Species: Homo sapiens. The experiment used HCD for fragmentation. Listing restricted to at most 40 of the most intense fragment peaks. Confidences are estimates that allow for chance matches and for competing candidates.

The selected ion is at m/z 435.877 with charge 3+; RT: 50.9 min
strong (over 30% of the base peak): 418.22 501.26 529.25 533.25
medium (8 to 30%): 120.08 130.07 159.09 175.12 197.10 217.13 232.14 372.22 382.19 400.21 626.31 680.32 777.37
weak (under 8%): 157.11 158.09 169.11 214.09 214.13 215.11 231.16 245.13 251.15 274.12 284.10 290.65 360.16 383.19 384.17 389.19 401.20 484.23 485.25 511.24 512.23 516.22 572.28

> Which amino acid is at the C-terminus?
The residue is arginine (R).

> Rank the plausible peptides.
1) RGWEPFDWGR - 99%

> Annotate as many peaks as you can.
- Imm-F, 120.08
- y1-H2O, 157.11
- y1-NH3, 158.09
- Imm-W, 159.09
- y1, 175.12
- b2-NH3, 197.10
- b2, 214.13
- y2-NH3, 215.11
- internal-PF-CO, 217.13
- y2, 232.14
- internal-PF, 245.13
- internal-PFD, 360.16
- a3, 372.22
- b3-NH3, 383.19
- y6^2, 389.19
- b3, 400.21
- y3-NH3, 401.20
- y3, 418.22
- a4, 501.26
- b4-H2O, 511.24
- b4-NH3, 512.23
- y4-NH3, 516.22
- b4, 529.25
- y4, 533.25
- b5, 626.31
- y5, 680.32
- y6, 777.37

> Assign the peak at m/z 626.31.
At m/z 626.31 the ion is b5, which denotes the first 5 residues (RGWEP), charge 1+.

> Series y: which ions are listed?
y1, y2, y3, y4, y5 and y6.

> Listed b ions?
b2, b3, b4 and b5.

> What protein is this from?
Fanconi anemia group E protein (FANCE, Q9HB96), residues 53 to 62.